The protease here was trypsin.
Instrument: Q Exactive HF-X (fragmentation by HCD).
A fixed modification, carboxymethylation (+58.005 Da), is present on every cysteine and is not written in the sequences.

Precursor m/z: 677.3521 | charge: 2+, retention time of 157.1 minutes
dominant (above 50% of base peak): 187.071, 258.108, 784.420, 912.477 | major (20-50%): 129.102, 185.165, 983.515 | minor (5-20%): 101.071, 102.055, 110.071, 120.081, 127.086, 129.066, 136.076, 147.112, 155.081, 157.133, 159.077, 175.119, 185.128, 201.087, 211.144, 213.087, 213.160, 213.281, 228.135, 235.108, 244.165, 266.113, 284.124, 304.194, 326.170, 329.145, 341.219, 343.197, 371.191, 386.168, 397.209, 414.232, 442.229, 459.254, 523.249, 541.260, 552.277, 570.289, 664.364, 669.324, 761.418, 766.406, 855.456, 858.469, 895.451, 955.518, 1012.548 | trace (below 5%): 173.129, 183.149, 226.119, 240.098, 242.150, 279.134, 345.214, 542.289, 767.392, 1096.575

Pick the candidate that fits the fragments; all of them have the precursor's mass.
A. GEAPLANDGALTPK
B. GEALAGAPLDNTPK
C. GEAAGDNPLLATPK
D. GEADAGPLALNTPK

Answer: B
Counting the matched b and y ions gives 5 for A, 14 for B, 7 for C and 7 for D.

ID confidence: 0.99
Annotated peaks:
  258.108 b3
  784.420 y7
  912.477 y9
  187.071 b2
  983.515 y10
  129.102 y1-H2O
  326.170 PLD internal
  185.128 AL internal
  244.165 y2
  157.133 AL-CO internal
  459.254 y4
  397.209 APLD internal
  343.197 a4
  371.191 b4
  855.456 y8
  147.112 y1
  414.232 a5
  541.260 PLDNT internal
  201.087 EA internal
  159.077 a2
  102.055 imm E
  552.277 b7-H2O
  129.066 AG internal
  101.071 AG-CO internal
  766.406 y7-H2O
  211.144 PL internal
  442.229 b5
  570.289 b7
  895.451 b10
  240.098 b3-H2O
  183.149 PL-CO internal
  242.150 LAG internal
  542.289 a7
  345.214 y3
  226.119 GAP internal
  767.392 y7-NH3
Likely also present: LVEGPPPPPEPPK (2+, m/z 677.38): b2 213.160, y3 341.219, y6 664.364, y7 761.418, y8 858.469, y9 955.518, y10 1012.548